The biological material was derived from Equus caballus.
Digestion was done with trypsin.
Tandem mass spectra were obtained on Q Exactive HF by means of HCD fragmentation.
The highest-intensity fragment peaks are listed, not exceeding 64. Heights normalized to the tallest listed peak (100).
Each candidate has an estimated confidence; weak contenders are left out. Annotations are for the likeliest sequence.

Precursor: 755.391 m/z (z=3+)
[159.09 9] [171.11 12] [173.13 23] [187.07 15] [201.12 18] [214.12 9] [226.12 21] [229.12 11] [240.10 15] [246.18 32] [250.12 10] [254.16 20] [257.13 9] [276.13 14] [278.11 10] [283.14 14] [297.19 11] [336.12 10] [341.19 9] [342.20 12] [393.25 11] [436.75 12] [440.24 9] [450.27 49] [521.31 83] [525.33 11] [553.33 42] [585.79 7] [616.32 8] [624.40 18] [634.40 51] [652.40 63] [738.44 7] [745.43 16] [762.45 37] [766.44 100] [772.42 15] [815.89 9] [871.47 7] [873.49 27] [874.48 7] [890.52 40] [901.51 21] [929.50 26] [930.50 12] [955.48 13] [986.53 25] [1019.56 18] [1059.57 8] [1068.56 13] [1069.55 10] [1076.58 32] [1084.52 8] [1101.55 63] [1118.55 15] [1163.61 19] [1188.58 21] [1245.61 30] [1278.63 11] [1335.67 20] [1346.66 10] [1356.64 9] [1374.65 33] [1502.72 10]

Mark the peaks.
766.44 (b6+) | 521.31 (y5+) | 652.40 (b5+) | 1101.55 (b9+) | 634.40 (y6+) | 450.27 (y4+) | 553.33 (b4+) | 890.52 (y8+) | 762.45 (y7+) | 1374.65 (b12+) | 1076.58 (y10+) | 246.18 (y2+) | 1245.61 (b11+) | 873.49 (y8-NH3+) | 929.50 (b7+) | 986.53 (b8+) | 901.51 (a7+) | 1188.58 (b10+) | 1335.67 (y13+) | 254.16 (b2+) | 1163.61 (y11+) | 1019.56 (y9+) | 624.40 (a5+) | 745.43 (y7-NH3+) | 187.07 (int. GE) | 276.13 (int. AGF) | 393.25 (y3+) | 1278.63 (y12+) | 525.33 (a4+) | 1502.72 (b13+) | 278.11 (int. NY) | 250.12 (int. NY-CO) | 336.12 (int. YGD) | 1346.66 (a12+) | 440.24 (b3+) | 815.89 (b14++) | 159.09 (immonium W) | 257.13 (int. QQ) | 214.12 (int. VN) | 1356.64 (b12-H2O+) | 1084.52 (b9-NH3+) | 585.79 (b10-H2O++) | 738.44 (a6+)

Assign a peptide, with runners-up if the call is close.
RPWLVNYGDSGEQQIAGFVK, 99%

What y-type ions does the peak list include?
y2, y3, y4, y5, y6, y7, y8, y9, y10, y11, y12 and y13.

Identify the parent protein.
Carboxypeptidase (CTSA, F6QJ78), residues 479 to 498 (other genes whose proteins hold it: 1).

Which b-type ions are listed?
b2, b3, b4, b5, b6, b7, b8, b9, b10, b11, b12, b13 and b14.